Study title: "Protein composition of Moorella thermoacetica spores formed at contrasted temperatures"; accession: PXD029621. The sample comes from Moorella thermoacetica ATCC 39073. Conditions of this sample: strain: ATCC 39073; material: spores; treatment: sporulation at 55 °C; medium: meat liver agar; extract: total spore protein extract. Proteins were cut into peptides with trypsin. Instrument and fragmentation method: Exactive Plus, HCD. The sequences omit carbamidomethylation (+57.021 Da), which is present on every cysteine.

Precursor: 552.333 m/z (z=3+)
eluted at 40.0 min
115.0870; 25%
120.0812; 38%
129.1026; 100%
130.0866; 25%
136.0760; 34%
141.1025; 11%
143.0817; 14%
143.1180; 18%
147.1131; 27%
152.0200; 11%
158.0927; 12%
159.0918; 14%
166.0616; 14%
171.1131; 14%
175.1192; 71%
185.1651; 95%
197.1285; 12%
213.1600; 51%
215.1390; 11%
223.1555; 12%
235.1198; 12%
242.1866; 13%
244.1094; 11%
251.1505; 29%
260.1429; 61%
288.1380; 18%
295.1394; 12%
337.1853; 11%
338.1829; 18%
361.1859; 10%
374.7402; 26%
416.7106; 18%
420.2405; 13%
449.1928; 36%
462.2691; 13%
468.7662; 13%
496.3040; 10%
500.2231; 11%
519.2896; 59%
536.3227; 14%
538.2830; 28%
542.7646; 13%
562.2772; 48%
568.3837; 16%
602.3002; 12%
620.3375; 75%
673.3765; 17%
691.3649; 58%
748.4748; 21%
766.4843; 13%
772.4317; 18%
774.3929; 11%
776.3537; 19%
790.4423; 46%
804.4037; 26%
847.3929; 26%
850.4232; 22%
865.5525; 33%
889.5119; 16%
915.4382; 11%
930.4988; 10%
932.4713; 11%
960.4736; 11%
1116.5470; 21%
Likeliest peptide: VIIKNPTVVATGSISR
Conf.: confident
Modifications: none | Chemical formula: C73H131N21O22 | Calculated mass: 1653.9778 Da | Share of listed intensity explained: 39% | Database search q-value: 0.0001 | Observed mass: 1653.977 Da | Residues whose order the peaks leave open: V1-I2, I3-N5, P6-T7, V9-A10, S13-S15
Peak assignments: int VA-CO at 143.1180 | y(1)-NH3 at 158.0927 | int VA at 171.1131 | y(1) at 175.1192 | a(2) at 185.1651 | b(2) at 213.1600 | int IK at 242.1866 | y(7)-H2O^2+ at 337.1853 | b(7)-H2O^2+ at 374.7402 | y(4) at 462.2691 | y(5) at 519.2896 | b(5) at 568.3837 | y(6) at 620.3375 | b(7)-H2O at 748.4748 | b(7) at 766.4843 | y(8)-H2O at 772.4317 | y(8) at 790.4423 | b(8) at 865.5525 | y(9) at 889.5119